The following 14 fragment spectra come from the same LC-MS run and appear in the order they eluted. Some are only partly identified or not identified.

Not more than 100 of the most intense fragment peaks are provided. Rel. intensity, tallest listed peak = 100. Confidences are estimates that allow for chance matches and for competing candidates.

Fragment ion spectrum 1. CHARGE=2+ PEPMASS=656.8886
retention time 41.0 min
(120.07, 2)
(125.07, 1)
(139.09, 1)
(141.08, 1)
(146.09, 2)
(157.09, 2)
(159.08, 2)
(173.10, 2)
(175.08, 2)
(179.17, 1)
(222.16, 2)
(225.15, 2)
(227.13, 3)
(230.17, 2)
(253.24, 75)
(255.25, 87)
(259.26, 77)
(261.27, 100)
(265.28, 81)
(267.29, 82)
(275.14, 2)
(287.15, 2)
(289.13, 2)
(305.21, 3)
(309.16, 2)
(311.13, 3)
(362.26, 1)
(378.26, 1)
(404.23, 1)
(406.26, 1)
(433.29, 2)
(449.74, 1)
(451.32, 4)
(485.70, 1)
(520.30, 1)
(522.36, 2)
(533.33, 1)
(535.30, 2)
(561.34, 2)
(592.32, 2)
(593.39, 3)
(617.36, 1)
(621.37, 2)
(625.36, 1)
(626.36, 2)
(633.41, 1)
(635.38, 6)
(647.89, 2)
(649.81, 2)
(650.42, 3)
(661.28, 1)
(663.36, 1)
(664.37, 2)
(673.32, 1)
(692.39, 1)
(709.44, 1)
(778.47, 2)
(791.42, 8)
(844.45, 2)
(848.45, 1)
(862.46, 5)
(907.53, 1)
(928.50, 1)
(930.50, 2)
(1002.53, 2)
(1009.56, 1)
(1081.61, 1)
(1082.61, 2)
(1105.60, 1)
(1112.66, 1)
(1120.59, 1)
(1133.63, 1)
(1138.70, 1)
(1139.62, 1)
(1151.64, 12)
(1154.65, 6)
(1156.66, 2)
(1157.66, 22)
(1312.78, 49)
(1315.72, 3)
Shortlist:
  [+304.2071]-TEGAQAK[+304.2071] - very likely
Mods: a TMTpro tag on the N-terminus and a TMTpro tag on K7
Theoretical neutral mass: 1311.7644 Da
Observed mass: 1311.763 Da
Annotation:
305.21,intact tag
378.26,a1
406.26,b1
451.32,y1
522.36,y2
535.30,b2
592.32,b3
647.89,precursor-H2O^2
650.42,y3
663.36,b4
778.47,y5
791.42,b5
844.45,b6-H2O
862.46,b6
1312.78,precursor

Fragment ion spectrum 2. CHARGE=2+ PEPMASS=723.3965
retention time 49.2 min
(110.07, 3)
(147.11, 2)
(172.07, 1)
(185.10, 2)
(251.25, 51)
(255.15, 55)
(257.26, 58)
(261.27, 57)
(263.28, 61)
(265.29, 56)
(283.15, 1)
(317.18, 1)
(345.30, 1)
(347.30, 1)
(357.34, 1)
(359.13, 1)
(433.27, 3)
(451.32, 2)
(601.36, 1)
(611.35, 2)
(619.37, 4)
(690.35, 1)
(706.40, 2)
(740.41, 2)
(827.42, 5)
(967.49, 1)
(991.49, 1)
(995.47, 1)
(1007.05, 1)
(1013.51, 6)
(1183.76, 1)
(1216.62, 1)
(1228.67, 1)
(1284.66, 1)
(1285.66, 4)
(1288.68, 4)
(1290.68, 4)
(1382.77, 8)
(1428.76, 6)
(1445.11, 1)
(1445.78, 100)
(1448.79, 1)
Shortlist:
  [+304.2071]-QSVSEC[+57.0215]K[+304.2071] - very likely
Mods: a TMTpro tag on the N-terminus, carbamidomethylation on C6 and a TMTpro tag on K7
Theoretical neutral mass: 1444.7841 Da
Observed mass: 1444.778 Da
Annotation:
433.27,b1
451.32,y1
601.36,b3-H2O
611.35,y2
619.37,b3
706.40,b4
740.41,y3
827.42,y4
995.47,b6
1013.51,y6
1445.78,precursor

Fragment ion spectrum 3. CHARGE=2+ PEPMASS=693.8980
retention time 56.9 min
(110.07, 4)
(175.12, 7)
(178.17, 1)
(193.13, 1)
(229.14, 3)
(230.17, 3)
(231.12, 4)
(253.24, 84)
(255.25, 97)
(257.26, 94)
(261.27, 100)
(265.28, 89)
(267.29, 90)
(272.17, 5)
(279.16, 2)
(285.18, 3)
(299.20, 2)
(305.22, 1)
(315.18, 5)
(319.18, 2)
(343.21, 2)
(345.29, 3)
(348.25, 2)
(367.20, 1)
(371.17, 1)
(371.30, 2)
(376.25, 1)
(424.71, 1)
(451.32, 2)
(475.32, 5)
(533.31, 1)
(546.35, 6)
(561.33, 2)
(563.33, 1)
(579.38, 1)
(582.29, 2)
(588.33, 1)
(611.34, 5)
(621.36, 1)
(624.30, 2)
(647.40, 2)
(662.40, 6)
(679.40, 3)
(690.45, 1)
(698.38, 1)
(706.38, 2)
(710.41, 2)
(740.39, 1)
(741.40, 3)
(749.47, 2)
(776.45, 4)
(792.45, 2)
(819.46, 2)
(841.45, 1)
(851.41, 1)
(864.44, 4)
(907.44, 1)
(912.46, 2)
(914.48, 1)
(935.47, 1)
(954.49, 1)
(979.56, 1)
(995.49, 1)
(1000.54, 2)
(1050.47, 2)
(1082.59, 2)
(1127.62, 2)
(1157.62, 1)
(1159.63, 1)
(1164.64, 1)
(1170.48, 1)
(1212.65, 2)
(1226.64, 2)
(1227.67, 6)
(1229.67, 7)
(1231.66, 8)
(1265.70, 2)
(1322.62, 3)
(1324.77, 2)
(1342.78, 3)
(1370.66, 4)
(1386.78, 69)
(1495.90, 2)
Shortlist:
  [+304.2071]-AVATEC[+57.0215]K[+304.2071] - very likely
Mods: a TMTpro tag on the N-terminus, carbamidomethylation on C6 and a TMTpro tag on K7
Theoretical neutral mass: 1385.7834 Da
Observed mass: 1385.781 Da
Annotation:
348.25,a1
376.25,b1
451.32,y1
475.32,b2
546.35,b3
611.34,y2
647.40,b4
740.39,y3
776.45,b5
841.45,y4
912.46,y5
1386.78,precursor

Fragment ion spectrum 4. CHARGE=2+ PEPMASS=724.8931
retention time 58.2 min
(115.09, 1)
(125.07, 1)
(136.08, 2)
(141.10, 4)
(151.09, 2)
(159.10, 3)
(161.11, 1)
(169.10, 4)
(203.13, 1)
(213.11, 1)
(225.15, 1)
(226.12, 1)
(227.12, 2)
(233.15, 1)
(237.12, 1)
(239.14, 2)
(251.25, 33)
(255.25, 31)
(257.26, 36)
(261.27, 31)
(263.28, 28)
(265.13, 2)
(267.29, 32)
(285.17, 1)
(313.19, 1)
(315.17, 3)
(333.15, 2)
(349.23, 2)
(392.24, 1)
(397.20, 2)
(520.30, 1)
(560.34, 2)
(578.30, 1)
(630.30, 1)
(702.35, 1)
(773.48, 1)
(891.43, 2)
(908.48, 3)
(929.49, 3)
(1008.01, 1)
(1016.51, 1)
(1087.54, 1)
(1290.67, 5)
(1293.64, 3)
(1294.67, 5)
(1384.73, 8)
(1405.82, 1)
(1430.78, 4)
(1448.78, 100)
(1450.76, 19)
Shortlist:
  [+304.2071]-GASPYGAPATPR - very likely
Mods: a TMTpro tag on the N-terminus
Theoretical neutral mass: 1447.7744 Da
Observed mass: 1447.772 Da
Annotation:
136.08,immonium Y
520.30,b3
1016.51,y10
1087.54,y11

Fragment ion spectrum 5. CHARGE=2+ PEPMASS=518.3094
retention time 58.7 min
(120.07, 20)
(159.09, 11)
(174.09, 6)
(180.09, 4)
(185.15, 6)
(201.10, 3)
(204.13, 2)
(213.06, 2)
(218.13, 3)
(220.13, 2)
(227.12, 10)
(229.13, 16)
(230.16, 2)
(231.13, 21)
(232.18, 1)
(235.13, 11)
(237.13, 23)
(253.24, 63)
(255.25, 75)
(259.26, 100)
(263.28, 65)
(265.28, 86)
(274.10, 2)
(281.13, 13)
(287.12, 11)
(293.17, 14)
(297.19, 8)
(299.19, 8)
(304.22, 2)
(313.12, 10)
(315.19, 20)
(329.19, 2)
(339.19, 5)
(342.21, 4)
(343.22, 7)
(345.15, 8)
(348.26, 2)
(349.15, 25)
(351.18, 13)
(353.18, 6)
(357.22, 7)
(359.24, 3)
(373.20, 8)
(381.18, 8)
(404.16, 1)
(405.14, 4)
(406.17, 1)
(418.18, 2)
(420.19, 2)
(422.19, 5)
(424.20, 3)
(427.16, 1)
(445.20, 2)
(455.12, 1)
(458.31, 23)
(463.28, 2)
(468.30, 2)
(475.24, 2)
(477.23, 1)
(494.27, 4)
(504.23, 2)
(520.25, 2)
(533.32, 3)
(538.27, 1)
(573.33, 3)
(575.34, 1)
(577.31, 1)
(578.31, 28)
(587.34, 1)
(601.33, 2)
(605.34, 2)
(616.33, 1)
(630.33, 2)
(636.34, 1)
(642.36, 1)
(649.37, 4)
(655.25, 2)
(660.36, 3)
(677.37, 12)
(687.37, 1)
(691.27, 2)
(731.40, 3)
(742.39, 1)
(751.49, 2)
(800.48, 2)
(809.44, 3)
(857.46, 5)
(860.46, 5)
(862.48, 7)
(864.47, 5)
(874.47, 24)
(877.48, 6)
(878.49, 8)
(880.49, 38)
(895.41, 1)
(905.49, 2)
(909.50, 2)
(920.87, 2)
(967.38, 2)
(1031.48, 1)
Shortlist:
  [+304.2071]-ASDVLAR - very likely
Mods: a TMTpro tag on the N-terminus
Theoretical neutral mass: 1034.6045 Da
Observed mass: 1034.604 Da
Annotation:
342.21,y3-NH3
348.26,a1
359.24,y3
458.31,y4
463.28,b2
573.33,y5
578.31,b3
642.36,y6-H2O
660.36,y6
677.37,b4

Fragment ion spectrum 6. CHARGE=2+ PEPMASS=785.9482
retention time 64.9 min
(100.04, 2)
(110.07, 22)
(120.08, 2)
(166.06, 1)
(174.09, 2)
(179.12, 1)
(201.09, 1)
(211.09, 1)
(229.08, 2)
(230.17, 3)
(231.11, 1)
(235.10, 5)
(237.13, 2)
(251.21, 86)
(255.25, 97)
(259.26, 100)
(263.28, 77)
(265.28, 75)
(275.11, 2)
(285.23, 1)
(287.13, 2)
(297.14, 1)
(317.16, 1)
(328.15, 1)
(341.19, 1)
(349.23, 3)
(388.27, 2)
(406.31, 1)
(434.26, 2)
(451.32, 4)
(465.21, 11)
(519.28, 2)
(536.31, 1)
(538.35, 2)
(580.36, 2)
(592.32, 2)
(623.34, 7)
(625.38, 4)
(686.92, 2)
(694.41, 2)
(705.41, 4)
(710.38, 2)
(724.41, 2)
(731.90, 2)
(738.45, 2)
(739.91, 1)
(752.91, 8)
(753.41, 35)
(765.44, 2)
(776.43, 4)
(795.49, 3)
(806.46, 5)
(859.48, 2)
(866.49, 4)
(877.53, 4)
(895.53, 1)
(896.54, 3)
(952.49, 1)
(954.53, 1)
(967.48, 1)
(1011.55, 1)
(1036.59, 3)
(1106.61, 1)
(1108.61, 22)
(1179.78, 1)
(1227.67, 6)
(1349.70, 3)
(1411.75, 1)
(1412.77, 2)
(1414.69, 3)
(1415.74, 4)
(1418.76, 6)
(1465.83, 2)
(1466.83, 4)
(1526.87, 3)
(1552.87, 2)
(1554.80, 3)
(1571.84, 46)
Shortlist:
  [+304.2071]-ETGITANEK[+304.2071] - very likely
Mods: a TMTpro tag on the N-terminus and a TMTpro tag on K9
Theoretical neutral mass: 1569.8859 Da
Observed mass: 1569.882 Da
Annotation:
434.26,b1
451.32,y1
580.36,y2
592.32,b3
694.41,y3
705.41,b4
765.44,y4
806.46,b5
859.48,b6-H2O
866.49,y5
1036.59,y7

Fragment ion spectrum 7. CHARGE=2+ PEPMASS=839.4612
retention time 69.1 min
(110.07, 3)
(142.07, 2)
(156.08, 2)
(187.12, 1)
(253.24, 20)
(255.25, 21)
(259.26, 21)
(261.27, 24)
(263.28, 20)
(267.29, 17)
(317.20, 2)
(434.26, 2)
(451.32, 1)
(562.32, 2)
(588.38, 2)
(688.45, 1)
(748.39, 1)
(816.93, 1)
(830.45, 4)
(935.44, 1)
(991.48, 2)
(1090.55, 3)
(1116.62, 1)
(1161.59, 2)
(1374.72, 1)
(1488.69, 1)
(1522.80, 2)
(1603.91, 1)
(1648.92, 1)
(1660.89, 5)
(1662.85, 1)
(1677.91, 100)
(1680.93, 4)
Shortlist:
  [+304.2071]-EQWNEVHK[+304.2071] - very likely
Mods: a TMTpro tag on the N-terminus and a TMTpro tag on K8
Theoretical neutral mass: 1676.9131 Da
Observed mass: 1676.908 Da
Annotation:
110.07,immonium H
434.26,b1
451.32,y1
562.32,b2
588.38,y2
748.39,b3
830.45,precursor-H2O^2
991.48,b5
1090.55,b6
1116.62,y6
1677.91,precursor

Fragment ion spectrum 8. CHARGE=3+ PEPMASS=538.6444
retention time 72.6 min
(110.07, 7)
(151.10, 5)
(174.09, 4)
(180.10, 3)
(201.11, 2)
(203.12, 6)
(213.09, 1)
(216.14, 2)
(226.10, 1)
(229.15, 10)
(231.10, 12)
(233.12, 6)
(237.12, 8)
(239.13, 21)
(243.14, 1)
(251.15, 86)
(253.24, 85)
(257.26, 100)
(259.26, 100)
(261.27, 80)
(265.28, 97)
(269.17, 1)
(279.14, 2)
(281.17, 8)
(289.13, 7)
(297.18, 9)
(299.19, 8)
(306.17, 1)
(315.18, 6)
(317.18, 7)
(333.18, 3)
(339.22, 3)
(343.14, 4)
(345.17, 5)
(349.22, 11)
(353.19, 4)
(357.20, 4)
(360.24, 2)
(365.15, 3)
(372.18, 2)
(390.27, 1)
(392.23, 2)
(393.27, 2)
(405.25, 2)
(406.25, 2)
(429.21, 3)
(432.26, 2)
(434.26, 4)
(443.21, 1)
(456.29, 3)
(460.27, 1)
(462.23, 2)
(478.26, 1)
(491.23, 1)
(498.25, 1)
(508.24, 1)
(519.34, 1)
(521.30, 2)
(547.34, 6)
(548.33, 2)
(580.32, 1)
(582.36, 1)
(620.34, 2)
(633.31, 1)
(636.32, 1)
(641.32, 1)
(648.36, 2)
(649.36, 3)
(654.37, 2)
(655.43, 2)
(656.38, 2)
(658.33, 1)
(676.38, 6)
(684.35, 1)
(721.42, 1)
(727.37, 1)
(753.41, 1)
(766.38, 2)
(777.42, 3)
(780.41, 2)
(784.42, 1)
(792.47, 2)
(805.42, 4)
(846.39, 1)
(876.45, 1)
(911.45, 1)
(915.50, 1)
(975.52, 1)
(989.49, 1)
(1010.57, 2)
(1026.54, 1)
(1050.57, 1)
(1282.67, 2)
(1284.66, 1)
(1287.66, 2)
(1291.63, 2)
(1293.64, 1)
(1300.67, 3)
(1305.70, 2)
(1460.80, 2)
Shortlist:
  [+304.2071]-EIEEAMK[+304.2071]R - very likely
Mods: a TMTpro tag on the N-terminus and a TMTpro tag on K7
Theoretical neutral mass: 1612.9104 Da
Observed mass: 1612.911 Da
Annotation:
405.25,y4^2
434.26,b1
519.34,a2
547.34,b2
676.38,b3
721.42,y3-NH3
777.42,a4
792.47,y4-NH3
805.42,b4
876.45,b5
989.49,b6-H2O
1050.57,y6-NH3

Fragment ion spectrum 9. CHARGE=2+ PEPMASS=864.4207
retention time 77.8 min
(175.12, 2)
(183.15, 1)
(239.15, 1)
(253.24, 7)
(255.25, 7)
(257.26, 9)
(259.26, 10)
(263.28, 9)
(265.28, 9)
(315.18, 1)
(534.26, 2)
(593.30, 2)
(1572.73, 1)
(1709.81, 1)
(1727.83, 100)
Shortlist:
  [+304.2071]-C[+57.0215]QPIEFDSTGNR - very likely
Mods: a TMTpro tag on the N-terminus and carbamidomethylation on C1
Theoretical neutral mass: 1726.8269 Da
Observed mass: 1726.827 Da
Annotation:
175.12,y1
534.26,y5
593.30,b2
1727.83,precursor

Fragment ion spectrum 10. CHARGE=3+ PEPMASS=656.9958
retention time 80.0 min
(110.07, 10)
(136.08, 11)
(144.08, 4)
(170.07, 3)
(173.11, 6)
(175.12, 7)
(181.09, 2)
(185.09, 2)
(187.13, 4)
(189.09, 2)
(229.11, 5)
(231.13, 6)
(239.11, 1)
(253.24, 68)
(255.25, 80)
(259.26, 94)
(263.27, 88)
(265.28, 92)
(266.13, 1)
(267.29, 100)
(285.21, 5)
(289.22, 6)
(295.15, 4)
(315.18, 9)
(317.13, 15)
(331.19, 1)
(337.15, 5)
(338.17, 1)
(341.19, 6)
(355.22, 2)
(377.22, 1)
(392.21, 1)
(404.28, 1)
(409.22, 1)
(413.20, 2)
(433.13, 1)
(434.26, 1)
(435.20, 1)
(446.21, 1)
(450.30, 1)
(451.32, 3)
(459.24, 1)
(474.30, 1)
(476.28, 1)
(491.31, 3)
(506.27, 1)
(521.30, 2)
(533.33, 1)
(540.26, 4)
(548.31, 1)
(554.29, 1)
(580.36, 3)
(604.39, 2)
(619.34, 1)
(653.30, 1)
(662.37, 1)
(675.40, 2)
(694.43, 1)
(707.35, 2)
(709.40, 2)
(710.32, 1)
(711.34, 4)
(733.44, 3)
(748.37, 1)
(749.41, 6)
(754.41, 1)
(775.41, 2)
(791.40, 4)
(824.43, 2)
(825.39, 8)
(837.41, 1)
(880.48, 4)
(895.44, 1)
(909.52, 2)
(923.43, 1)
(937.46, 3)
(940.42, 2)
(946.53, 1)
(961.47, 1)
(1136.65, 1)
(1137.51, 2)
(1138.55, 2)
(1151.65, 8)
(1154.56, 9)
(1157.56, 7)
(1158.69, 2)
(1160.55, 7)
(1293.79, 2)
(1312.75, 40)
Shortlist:
  [+304.2071]-EVESMGAHLNAYSTR - very likely
Mods: a TMTpro tag on the N-terminus
Theoretical neutral mass: 1967.9696 Da
Observed mass: 1967.966 Da
Annotation:
110.07,immonium H
136.08,immonium Y
175.12,y1
434.26,b1
533.33,b2
662.37,b3
710.32,y13-NH3^2
711.34,y6
749.41,b4
824.43,y7
937.46,b6
961.47,y8

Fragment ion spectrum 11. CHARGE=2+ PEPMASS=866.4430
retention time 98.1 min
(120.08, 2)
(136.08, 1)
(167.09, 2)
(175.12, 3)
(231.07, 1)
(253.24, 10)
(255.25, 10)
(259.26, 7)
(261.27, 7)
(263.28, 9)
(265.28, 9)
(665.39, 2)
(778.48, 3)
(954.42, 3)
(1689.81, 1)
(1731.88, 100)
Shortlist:
  [+304.2071]-NVFIPSESTYDR - very likely
Mods: a TMTpro tag on the N-terminus
Theoretical neutral mass: 1730.8800 Da
Observed mass: 1730.871 Da
Annotation:
120.08,immonium F
136.08,immonium Y
175.12,y1
665.39,b3
778.48,b4
954.42,y8
1731.88,precursor

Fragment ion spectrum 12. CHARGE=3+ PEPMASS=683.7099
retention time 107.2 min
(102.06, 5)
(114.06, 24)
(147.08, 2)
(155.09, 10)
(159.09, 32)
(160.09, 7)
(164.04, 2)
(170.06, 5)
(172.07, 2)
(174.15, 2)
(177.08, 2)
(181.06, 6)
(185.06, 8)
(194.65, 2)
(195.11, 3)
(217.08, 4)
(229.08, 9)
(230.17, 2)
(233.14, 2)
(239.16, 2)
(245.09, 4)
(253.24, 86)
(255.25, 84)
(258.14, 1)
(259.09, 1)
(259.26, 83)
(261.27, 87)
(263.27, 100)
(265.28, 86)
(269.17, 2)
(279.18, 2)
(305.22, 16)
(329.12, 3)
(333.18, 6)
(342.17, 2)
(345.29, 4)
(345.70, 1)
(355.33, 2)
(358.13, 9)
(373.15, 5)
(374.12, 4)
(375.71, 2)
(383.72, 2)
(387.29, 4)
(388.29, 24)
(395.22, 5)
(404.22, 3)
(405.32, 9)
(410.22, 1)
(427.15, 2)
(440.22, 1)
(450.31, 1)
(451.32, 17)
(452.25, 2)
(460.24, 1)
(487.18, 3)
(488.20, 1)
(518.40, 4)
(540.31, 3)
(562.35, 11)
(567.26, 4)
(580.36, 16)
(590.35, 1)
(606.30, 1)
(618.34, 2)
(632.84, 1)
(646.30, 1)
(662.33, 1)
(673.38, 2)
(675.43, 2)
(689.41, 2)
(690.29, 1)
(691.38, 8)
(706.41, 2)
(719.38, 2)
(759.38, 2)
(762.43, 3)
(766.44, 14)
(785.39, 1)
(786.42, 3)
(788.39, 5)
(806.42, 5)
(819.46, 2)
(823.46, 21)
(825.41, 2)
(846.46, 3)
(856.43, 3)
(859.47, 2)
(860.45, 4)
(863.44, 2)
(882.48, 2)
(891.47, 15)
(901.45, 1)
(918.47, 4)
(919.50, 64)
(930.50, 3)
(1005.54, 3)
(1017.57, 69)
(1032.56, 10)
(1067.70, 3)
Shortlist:
  [+42.0106]-ADEEK[+304.2071]LPPGWEK[+304.2071] - near certain
Mods: acetylation on the N-terminus, a TMTpro tag on K5 and a TMTpro tag on K12
Theoretical neutral mass: 2048.1076 Da
Observed mass: 2048.108 Da
Annotation:
114.06,b1
159.09,immonium W
229.08,b2
305.22,intact tag
358.13,b3
374.12,int. DEE
383.72,y3^2
451.32,y1
452.25,y5-NH3^2
460.24,b5^2
562.35,y2-H2O
567.26,int. PPGWE
580.36,y2
766.44,y3
806.42,y4-NH3
823.46,y4
901.45,b5-H2O
1017.57,y6
1032.56,b6

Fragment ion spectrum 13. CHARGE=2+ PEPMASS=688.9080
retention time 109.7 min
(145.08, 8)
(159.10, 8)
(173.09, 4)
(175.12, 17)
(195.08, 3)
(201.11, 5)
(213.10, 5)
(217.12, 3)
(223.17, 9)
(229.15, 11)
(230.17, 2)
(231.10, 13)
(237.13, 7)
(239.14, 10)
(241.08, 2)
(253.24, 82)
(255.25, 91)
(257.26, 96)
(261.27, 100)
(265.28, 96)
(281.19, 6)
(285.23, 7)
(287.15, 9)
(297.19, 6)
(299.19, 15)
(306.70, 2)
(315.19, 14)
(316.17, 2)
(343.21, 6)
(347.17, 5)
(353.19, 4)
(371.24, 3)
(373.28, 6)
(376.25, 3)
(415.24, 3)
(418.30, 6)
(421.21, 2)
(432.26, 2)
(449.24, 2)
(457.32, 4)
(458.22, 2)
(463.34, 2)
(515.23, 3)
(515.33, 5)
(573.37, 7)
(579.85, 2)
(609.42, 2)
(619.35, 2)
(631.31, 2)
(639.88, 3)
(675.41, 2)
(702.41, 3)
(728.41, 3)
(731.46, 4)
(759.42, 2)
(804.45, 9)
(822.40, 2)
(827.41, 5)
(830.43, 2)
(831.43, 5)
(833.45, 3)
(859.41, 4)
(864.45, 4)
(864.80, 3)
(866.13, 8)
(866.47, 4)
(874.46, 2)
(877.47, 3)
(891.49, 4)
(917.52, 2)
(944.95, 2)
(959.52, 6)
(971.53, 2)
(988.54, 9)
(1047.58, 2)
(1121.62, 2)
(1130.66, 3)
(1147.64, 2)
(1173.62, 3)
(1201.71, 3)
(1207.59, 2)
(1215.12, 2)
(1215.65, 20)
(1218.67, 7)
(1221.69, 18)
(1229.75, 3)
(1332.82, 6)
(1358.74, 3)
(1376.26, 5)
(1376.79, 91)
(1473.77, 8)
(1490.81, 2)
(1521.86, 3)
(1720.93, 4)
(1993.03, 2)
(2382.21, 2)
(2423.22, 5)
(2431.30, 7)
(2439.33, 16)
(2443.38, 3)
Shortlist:
  [+304.2071]-IQEELATLR - very likely
Mods: a TMTpro tag on the N-terminus
Theoretical neutral mass: 1375.7996 Da
Observed mass: 1375.801 Da
Annotation:
175.12,y1
371.24,y3-H2O
418.30,b1
573.37,y5
675.41,b3
702.41,y6
804.45,b4
917.52,b5
959.52,y8
971.53,b6-NH3
988.54,b6
1376.79,precursor

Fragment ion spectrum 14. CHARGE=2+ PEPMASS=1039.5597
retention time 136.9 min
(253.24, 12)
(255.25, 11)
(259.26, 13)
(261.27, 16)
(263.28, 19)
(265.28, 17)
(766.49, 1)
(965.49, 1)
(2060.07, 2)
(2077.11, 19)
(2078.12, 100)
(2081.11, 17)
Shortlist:
  [+304.2071]-EEDLSSFSISDLK[+304.2071] - toss-up
Observed mass: 2077.105 Da
Annotation:
965.49,b6
2078.12,precursor

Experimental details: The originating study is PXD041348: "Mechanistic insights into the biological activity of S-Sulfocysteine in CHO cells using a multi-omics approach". Biological source: Cricetulus griseus. Sample conditions: run type: fraction series; strain: CHO-K1 GS; material: cells; extract: tryptic peptides, high pH reversed-phase fraction; fraction: fraction 2. Digestion protease: trypsin. The measurements were made on timsTOF Pro.